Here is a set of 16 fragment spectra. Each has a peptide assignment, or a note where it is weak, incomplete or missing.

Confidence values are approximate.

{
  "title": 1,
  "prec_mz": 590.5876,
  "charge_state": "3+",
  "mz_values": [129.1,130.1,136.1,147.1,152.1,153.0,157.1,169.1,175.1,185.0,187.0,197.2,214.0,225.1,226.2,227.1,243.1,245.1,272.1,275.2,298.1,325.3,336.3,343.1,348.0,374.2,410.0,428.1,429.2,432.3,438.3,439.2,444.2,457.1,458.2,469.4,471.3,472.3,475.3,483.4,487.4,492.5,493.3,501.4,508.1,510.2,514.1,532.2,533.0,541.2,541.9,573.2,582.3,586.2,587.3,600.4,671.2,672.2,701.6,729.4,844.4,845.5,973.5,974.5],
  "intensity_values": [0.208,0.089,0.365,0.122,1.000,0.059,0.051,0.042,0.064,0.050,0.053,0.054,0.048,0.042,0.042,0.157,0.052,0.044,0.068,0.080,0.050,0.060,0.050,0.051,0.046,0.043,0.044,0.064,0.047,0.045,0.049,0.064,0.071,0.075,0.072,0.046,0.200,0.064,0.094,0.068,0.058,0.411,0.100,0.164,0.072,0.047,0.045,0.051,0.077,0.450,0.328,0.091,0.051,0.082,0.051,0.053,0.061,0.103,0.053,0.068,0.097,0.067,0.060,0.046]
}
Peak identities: -
Sequence: no peptide assigned

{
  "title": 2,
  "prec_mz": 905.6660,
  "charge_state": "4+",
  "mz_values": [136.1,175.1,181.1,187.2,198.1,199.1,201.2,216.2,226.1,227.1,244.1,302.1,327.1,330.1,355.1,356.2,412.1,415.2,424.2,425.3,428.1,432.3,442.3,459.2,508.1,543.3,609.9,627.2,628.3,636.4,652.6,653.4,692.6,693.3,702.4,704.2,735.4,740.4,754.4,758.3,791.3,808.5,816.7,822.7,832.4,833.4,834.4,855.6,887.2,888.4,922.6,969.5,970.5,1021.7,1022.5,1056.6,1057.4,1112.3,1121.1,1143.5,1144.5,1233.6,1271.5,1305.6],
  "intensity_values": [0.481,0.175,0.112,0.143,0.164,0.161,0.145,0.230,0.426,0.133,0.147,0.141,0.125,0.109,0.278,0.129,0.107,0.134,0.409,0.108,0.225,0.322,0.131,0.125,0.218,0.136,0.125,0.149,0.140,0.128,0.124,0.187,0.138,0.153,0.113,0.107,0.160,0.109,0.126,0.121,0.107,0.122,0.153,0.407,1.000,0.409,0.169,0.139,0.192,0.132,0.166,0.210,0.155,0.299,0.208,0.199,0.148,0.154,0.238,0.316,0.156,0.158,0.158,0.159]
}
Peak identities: 175.1 -> y1, 198.1 -> b2-H2O, 216.2 -> b2, 327.1 -> b3-NH3, 415.2 -> y3-NH3, 432.3 -> y3, 459.2 -> b4, 636.4 -> y11++, 735.4 -> y6, 740.4 -> b7-H2O, 758.3 -> b7, 822.7 -> y22+++ or y23-H3PO4+++, 832.4 -> y7, 833.4 -> y7 13C, 887.2 -> y16++, 922.6 -> y17++, 969.5 -> y8, 970.5 -> y8 13C, 1021.7 -> y19++, 1056.6 -> y9, 1057.4 -> y9 13C, 1143.5 -> y10, 1144.5 -> y10 13C, 1233.6 -> y22++ or b24-H3PO4++, 1271.5 -> y11
Sequence: SQQDEGIVTVPQES[Phospho]PTASSLTLQSSHPTSDQER - likely, 70%; or SQQDEGIVTVPQESPT[Phospho]ASSLTLQSSHPTSDQER - long shot, 10%; or SQQDEGIVTVPQESPTASS[Phospho]LTLQSSHPTSDQER - long shot, 10%

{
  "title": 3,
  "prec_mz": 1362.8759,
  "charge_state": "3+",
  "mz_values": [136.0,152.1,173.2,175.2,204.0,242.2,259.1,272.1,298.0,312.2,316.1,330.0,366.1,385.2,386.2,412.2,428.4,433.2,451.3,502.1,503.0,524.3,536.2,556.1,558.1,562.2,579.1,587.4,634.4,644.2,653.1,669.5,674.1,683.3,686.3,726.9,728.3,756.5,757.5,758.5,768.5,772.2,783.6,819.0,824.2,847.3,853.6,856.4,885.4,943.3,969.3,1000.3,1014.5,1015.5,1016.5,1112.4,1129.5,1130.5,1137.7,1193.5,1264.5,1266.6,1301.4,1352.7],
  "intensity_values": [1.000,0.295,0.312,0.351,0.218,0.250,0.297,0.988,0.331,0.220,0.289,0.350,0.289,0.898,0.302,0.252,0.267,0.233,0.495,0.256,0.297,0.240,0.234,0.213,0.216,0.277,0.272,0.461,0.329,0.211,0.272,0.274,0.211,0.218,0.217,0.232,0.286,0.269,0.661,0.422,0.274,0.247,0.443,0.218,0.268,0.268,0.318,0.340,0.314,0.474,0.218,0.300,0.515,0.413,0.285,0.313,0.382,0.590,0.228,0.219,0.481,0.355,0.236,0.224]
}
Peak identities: -
Sequence: unidentified

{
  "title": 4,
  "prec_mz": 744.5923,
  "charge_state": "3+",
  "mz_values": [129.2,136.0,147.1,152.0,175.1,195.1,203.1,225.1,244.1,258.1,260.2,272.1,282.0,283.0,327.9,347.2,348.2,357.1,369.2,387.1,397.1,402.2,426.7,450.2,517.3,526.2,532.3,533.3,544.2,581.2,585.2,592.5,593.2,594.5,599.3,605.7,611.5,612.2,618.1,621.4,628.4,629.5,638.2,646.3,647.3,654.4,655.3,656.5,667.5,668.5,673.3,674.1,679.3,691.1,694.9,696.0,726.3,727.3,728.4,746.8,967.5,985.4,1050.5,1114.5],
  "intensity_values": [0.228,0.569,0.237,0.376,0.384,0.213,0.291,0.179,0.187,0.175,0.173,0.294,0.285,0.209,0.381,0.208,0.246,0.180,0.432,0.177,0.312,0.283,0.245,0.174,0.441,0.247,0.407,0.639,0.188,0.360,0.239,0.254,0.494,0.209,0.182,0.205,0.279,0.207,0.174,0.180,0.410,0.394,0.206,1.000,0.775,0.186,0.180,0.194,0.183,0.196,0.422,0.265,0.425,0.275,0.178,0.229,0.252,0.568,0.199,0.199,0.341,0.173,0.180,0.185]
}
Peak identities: -
Sequence: none found

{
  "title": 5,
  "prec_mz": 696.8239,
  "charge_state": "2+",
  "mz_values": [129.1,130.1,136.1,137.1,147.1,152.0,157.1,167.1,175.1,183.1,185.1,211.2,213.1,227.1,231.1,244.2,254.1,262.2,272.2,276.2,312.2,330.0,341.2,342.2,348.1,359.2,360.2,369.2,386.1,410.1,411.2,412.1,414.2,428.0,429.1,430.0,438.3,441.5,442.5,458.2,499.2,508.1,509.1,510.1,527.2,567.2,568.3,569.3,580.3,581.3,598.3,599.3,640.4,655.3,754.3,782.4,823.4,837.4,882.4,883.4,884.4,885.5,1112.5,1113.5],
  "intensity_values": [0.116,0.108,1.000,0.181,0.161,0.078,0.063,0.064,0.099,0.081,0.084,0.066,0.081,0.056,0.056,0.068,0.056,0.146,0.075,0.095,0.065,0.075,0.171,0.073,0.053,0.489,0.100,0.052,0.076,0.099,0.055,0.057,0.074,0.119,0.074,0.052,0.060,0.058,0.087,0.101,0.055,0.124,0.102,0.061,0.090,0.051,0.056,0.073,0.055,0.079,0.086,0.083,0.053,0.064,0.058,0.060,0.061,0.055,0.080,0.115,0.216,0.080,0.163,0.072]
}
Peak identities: 129.1 -> y1-H2O, 147.1 -> y1, 183.1 -> a2, 211.2 -> b2, 244.2 -> y2-H2O, 262.2 -> y2, 341.2 -> y3-H2O or y6-H2O++, 359.2 -> y3, 360.2 -> y3 13C, 458.2 -> y4, 568.3 -> y5-H2O, 569.3 -> y5-NH3, 580.3 -> b5, 640.4 -> y11++, 837.4 -> b8-H3PO4
Sequence: LPSS[Phospho]DNLQVPDK - toss-up, 60%; or LPS[Phospho]SDNLQVPDK - long shot, 35%

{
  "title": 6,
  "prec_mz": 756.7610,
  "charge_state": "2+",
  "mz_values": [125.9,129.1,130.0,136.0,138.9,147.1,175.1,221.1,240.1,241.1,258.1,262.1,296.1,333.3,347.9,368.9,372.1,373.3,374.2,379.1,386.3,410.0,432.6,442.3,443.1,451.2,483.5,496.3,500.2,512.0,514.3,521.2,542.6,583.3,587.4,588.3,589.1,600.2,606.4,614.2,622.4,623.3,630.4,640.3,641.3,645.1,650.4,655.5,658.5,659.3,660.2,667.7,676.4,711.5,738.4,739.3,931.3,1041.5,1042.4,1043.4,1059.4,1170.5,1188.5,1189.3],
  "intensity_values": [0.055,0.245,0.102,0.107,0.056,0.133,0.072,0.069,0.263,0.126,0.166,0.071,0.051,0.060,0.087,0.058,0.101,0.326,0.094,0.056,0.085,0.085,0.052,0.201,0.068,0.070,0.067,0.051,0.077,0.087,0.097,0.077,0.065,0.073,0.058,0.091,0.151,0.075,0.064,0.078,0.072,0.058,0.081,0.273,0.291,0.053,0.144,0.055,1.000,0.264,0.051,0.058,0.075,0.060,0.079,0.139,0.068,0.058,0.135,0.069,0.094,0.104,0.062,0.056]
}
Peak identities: -
Sequence: not identified

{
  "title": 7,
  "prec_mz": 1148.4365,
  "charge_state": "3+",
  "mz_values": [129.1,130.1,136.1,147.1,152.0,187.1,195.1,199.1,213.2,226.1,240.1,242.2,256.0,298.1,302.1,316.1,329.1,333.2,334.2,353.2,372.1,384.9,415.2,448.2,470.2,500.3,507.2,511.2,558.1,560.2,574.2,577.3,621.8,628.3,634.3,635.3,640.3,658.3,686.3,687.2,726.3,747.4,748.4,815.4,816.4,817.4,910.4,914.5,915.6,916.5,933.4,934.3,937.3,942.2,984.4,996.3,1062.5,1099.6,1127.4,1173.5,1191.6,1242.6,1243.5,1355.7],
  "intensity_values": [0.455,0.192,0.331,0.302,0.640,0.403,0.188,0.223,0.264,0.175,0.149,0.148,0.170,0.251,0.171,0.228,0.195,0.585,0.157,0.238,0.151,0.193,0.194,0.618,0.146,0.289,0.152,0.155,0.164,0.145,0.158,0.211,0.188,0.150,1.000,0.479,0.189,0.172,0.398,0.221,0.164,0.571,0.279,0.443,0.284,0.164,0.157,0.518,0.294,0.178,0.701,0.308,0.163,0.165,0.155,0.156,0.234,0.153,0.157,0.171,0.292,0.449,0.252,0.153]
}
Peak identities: 129.1 -> y1-H2O, 147.1 -> y1, 242.2 -> b2, 316.1 -> y3-NH3, 333.2 -> y3, 353.2 -> b3-H2O, 448.2 -> y4, 500.3 -> b4, 577.3 -> y5, 621.8 -> b12-H3PO4++, 634.3 -> y6, 635.3 -> y6 13C, 686.3 -> b6, 687.2 -> b6 13C, 747.4 -> y7, 748.4 -> y7 13C, 815.4 -> b7, 816.4 -> b7 13C, 914.5 -> b8, 915.6 -> b8 13C, 933.4 -> y9, 934.3 -> y9 13C, 984.4 -> b9-NH3, 996.3 -> y18++, 1062.5 -> y10, 1173.5 -> y11-H2O, 1191.6 -> y11 or b21++, 1242.6 -> b12-H3PO4, 1243.5 -> b12-H3PO4 13C, 1355.7 -> b13-H3PO4
Sequence: KLEEGEEVSGS[Phospho]DISGS[Phospho]EEDDEEGELGEDGEK - long shot, 30%; or KLEEGEEVSGS[Phospho]DIS[Phospho]GSEEDDEEGELGEDGEK - long shot, 25%; or KLEEGEEVS[Phospho]GSDISGS[Phospho]EEDDEEGELGEDGEK - long shot, 20%; or KLEEGEEVS[Phospho]GSDIS[Phospho]GSEEDDEEGELGEDGEK - long shot, 15%

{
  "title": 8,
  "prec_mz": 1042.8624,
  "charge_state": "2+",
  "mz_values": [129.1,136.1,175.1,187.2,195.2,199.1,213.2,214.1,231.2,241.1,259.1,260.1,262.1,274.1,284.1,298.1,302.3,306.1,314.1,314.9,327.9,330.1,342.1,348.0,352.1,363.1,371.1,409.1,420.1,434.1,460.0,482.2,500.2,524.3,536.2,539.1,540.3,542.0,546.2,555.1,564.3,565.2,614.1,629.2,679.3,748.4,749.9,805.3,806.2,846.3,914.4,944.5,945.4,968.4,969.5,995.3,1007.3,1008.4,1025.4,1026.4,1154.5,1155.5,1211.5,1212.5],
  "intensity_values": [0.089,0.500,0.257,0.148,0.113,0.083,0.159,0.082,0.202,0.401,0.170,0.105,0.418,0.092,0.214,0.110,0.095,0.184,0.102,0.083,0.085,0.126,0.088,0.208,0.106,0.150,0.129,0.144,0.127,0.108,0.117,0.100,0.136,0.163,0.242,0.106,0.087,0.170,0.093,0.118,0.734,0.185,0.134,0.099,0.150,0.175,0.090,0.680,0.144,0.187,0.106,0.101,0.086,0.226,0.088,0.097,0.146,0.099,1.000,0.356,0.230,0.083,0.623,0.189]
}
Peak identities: 136.1 -> Y immonium, 175.1 -> y1, 241.1 -> b2-H2O, 259.1 -> b2, 262.1 -> y2, 363.1 -> y3, 564.3 -> y5, 565.2 -> y5 13C, 629.2 -> b6-H2O, 679.3 -> y6, 805.3 -> y8-H3PO4, 806.2 -> y8-H3PO4 13C, 846.3 -> y7, 968.4 -> y9-H3PO4, 969.5 -> y9-H3PO4 13C, 1025.4 -> y10-H3PO4, 1026.4 -> y10-H3PO4 13C, 1154.5 -> y11-H3PO4, 1155.5 -> y11-H3PO4 13C, 1211.5 -> y12-H3PO4, 1212.5 -> y12-H3PO4 13C
Sequence: EEEGDSEGEGYGS[Phospho]DSNTSR - near certain, 98%
Modified residues: phosphorylation on S13
Mass error: -1.2 ppm

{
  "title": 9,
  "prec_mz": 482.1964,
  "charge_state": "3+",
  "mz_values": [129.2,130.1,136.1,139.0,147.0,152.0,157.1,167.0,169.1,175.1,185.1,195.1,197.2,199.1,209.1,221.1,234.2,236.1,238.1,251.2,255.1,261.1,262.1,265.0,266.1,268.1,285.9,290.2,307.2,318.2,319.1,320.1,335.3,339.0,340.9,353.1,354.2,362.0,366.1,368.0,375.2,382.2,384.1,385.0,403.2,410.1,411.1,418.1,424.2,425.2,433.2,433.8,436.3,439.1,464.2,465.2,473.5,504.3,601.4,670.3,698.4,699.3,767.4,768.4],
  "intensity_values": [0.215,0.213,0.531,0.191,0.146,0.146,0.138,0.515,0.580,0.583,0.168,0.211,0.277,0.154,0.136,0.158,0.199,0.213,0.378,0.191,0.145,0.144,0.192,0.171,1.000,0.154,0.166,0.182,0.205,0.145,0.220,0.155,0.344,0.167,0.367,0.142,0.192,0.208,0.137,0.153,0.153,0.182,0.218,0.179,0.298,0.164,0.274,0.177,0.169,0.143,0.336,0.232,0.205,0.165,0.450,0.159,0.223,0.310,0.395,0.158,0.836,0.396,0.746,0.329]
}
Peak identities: 157.1 -> y1-H2O, 175.1 -> y1, 199.1 -> b2-H2O, 290.2 -> y2 or b6-H3PO4++, 366.1 -> b3-H2O, 384.1 -> b3, 403.2 -> y3, 433.2 -> y7++, 504.3 -> y4, 601.4 -> y5, 670.3 -> y6-H3PO4
Sequence: ESS[Phospho]PVPS[Phospho]PTLDR - likely, 65%; or ES[Phospho]SPVPS[Phospho]PTLDR - long shot, 35%

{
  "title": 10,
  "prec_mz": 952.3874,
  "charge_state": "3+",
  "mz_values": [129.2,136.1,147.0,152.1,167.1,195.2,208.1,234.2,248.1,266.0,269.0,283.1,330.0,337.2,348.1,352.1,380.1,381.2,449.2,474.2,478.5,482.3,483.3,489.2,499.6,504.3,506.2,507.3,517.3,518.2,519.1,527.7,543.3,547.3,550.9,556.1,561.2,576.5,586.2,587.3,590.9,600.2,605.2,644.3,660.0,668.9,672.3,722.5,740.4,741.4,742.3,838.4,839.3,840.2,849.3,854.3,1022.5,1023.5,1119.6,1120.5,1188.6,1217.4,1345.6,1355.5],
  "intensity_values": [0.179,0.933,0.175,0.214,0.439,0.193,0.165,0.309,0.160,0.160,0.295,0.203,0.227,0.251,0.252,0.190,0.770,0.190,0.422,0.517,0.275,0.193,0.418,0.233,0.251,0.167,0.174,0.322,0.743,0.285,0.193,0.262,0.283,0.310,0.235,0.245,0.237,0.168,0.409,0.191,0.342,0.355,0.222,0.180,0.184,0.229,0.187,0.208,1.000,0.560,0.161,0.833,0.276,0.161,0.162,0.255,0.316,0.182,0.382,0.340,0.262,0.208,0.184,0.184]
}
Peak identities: 129.2 -> b2 or y1-H2O, 147.0 -> y1, 167.1 -> y3++, 234.2 -> y2, 248.1 -> b3-H2O, 266.0 -> b3, 337.2 -> b4, 474.2 -> b5, 507.3 -> b12-H3PO4++, 517.3 -> y5, 518.2 -> y5 13C, 527.7 -> b11++, 543.3 -> b6-H2O, 550.9 -> b13-H3PO4++, 556.1 -> b12++, 561.2 -> b6, 586.2 -> y6-H3PO4, 587.3 -> y6-H3PO4 13C, 644.3 -> y12++ or y13-H3PO4++, 740.4 -> y8-H3PO4, 838.4 -> y8, 839.3 -> y8 13C, 1022.5 -> y11-H3PO4, 1119.6 -> y22++, 1120.5 -> y11
Sequence: GAHAHSGPTS[Phospho]AGSSSVPS[Phospho]PGQPGS[Phospho]PSVSK - long shot, 35%; or GAHAHS[Phospho]GPTSAGSSSVPS[Phospho]PGQPGS[Phospho]PSVSK - long shot, 30%; or GAHAHSGPT[Phospho]SAGSSSVPS[Phospho]PGQPGS[Phospho]PSVSK - long shot, 15%

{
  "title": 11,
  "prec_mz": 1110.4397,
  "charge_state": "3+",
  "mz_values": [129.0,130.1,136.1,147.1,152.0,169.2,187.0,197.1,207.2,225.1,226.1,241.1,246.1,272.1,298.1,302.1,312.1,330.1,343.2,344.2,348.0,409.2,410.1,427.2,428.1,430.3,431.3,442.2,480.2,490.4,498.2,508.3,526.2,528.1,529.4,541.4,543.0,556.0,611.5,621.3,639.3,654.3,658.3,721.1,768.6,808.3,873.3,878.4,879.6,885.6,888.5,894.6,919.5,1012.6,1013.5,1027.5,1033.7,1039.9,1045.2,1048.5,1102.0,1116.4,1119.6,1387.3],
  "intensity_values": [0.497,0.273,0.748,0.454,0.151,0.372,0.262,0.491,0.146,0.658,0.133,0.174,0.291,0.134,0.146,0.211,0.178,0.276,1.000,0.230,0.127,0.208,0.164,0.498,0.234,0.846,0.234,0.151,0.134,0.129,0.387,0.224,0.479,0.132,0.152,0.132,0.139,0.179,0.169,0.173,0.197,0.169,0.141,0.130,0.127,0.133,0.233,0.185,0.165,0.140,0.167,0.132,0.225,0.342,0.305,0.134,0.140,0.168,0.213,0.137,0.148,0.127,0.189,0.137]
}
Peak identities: 129.0 -> y1-H2O, 147.1 -> y1, 197.1 -> a2, 225.1 -> b2, 246.1 -> y2, 312.1 -> b3, 343.2 -> y3, 409.2 -> b4-H2O, 427.2 -> b4, 430.3 -> y4, 431.3 -> y4 13C, 498.2 -> a5, 508.3 -> b5-H2O, 526.2 -> b5, 529.4 -> y5, 621.3 -> b6-H2O, 639.3 -> b6, 658.3 -> y6, 873.3 -> y8, 878.4 -> b8-H2O, 888.5 -> b15-H2O++
Sequence: HSSDVLKEES[Phospho]EDDQNHS[Phospho]DEDNTEVSPVK - likely, 80%

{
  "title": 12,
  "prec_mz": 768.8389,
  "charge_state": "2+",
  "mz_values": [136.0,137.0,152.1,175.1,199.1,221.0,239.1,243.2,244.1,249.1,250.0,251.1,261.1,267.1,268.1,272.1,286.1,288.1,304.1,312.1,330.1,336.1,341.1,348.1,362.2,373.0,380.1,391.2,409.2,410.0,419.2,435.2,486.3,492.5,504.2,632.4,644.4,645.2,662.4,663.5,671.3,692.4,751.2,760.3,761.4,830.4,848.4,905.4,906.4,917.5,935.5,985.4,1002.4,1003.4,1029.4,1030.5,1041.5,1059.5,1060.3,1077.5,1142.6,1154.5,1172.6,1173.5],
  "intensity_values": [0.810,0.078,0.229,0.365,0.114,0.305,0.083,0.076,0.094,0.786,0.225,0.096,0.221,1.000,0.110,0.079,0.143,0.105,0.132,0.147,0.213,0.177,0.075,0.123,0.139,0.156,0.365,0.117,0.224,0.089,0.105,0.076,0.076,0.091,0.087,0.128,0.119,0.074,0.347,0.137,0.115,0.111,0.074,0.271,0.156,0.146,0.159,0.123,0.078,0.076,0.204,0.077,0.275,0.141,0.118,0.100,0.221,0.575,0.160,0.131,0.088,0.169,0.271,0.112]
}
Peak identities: 175.1 -> y1, 286.1 -> b3-H2O, 304.1 -> b3, 312.1 -> y2, 373.0 -> b4-H2O, 391.2 -> b4 or y3-H2O, 409.2 -> y3, 486.3 -> b5-H2O, 504.2 -> b5, 662.4 -> y6-H3PO4, 663.5 -> y6-H3PO4 13C, 760.3 -> y6, 848.4 -> y8-H3PO4, 935.5 -> y9-H3PO4
Sequence: SSESLSSVPSS[Phospho]PHR - very likely, 90%; or SSESLSSVPS[Phospho]SPHR - long shot, 10%
Modified residues: phosphorylation on S11
Mass error: +1.0 ppm

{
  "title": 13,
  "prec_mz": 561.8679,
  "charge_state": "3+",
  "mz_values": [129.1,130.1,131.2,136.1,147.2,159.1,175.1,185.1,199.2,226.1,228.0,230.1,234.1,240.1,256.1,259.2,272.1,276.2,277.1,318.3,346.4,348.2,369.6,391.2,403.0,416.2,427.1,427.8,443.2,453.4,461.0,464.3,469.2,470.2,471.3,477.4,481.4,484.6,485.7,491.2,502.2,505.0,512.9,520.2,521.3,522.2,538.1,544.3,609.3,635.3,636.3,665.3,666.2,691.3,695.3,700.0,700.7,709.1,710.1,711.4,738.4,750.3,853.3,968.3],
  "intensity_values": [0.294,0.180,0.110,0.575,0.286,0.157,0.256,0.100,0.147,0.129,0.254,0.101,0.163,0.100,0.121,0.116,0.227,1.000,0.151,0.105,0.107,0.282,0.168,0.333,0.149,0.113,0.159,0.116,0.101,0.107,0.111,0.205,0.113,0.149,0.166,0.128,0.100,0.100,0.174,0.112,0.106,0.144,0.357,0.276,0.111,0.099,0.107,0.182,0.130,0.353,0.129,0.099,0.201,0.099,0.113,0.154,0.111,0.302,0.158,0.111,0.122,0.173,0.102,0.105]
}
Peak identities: 159.1 -> b2, 175.1 -> y1, 230.1 -> a3, 240.1 -> b3-H2O, 259.2 -> y2-NH3, 276.2 -> y2, 318.3 -> y5++, 391.2 -> y3, 471.3 -> b5, 520.2 -> y4, 521.3 -> y4 13C, 635.3 -> y5, 636.3 -> y5 13C, 750.3 -> y6
Sequence: ASVRGS[Phospho]S[Phospho]EDDEDTR - very likely, 85%; or AS[Phospho]VRGS[Phospho]SEDDEDTR - long shot, 5%; or AS[Phospho]VRGSS[Phospho]EDDEDTR - long shot, 5%
Modified residues: phosphorylation on S6 and phosphorylation on S7
Mass error: -0.2 ppm

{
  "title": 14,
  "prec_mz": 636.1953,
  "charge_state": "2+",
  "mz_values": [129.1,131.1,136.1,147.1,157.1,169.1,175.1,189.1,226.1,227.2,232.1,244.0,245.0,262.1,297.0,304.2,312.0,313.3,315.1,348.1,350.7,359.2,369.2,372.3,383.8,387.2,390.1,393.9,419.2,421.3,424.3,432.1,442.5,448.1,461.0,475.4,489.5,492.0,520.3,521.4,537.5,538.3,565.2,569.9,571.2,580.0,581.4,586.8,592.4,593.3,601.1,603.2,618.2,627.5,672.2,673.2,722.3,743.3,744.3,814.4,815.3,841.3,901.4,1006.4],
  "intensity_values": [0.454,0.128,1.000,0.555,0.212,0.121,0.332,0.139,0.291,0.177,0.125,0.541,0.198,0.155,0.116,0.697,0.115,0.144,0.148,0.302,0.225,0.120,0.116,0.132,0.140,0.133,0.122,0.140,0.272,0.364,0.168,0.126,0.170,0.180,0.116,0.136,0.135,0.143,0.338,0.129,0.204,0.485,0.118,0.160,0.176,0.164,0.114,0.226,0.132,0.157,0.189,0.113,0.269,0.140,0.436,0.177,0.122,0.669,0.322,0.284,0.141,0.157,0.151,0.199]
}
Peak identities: 147.1 -> a2, 157.1 -> b2-H2O or y1-H2O, 175.1 -> y1 or b2, 244.0 -> b3-H2O, 262.1 -> b3, 304.2 -> y2, 315.1 -> b4-H2O, 419.2 -> y3, 421.3 -> y7-H3PO4++, 571.2 -> b6, 603.2 -> y5-H3PO4, 627.5 -> precursor-H2O++, 841.3 -> y7-H3PO4
Sequence: SSSAAS[Phospho]S[Phospho]DDER - very likely, 85%; or S[Phospho]SSAASS[Phospho]DDER - long shot, 5%
Modified residues: phosphorylation on S6 and phosphorylation on S7
Mass error: +0.7 ppm

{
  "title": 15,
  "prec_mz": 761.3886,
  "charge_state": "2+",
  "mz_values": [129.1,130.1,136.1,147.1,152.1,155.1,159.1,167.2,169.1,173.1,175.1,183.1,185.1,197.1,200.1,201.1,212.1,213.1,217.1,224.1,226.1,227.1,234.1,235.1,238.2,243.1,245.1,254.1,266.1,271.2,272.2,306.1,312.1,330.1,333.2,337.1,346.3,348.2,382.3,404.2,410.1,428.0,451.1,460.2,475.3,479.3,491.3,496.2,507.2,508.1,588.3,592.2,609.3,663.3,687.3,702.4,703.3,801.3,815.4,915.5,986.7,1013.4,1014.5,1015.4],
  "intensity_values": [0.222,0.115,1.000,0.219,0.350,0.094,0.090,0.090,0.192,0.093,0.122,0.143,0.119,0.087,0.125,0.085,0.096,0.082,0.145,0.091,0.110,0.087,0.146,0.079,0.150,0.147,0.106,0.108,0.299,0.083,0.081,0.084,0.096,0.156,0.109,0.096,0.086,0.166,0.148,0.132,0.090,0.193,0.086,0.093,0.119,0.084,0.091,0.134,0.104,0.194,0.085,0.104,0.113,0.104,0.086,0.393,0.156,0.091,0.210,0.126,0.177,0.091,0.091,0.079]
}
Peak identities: 129.1 -> y1-H2O, 147.1 -> y1, 155.1 -> b2-H2O, 173.1 -> b2, 217.1 -> y2-NH3, 234.1 -> y2, 312.1 -> a3, 333.2 -> y3, 404.2 -> y4, 475.3 -> y5, 508.1 -> a5, 588.3 -> y6, 687.3 -> y7, 801.3 -> y9, 915.5 -> y10, 986.7 -> y11
Sequence: ATS[Phospho]PVANGGVLAAVSK - very likely, 95%
Modified residues: phosphorylation on S3
Mass error: +1.8 ppm

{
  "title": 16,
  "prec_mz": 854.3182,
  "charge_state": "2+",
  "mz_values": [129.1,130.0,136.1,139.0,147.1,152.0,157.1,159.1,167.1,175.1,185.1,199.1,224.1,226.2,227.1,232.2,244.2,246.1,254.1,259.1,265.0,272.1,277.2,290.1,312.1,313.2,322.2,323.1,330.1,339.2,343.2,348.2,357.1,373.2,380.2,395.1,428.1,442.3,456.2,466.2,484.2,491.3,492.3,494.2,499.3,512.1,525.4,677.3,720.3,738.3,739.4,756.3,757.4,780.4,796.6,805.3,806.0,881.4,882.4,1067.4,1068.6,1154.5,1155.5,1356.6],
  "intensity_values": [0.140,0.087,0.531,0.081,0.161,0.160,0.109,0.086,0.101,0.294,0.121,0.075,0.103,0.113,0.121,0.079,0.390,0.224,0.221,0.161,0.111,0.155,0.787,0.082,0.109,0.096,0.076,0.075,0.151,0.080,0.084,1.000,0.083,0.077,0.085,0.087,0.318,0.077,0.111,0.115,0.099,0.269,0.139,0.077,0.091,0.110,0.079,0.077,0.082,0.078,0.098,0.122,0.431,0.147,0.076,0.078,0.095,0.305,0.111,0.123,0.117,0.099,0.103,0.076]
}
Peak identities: 157.1 -> a2 or y1-H2O, 159.1 -> W immonium, 167.1 -> b2-H2O, 175.1 -> y1, 185.1 -> b2, 232.2 -> y2, 244.2 -> a3, 254.1 -> b3-H2O, 272.1 -> b3, 456.2 -> b5-H3PO4, 491.3 -> y5, 525.4 -> y10-H2O++, 677.3 -> y7, 780.4 -> y8, 881.4 -> y9, 882.4 -> y9 13C, 1067.4 -> y10, 1154.5 -> y11
Sequence: SPSS[Phospho]DSWTCADASTGR - long shot, 35%; or S[Phospho]PSSDSWTCADASTGR - long shot, 30%; or SPS[Phospho]SDSWTCADASTGR - long shot, 25%; or SPSSDS[Phospho]WTCADASTGR - long shot, 5%

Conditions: The sample comes from Mus musculus. Data were collected on Orbitrap Fusion Lumos. Fragments were measured at unit resolution, so match them within 0.5 m/z.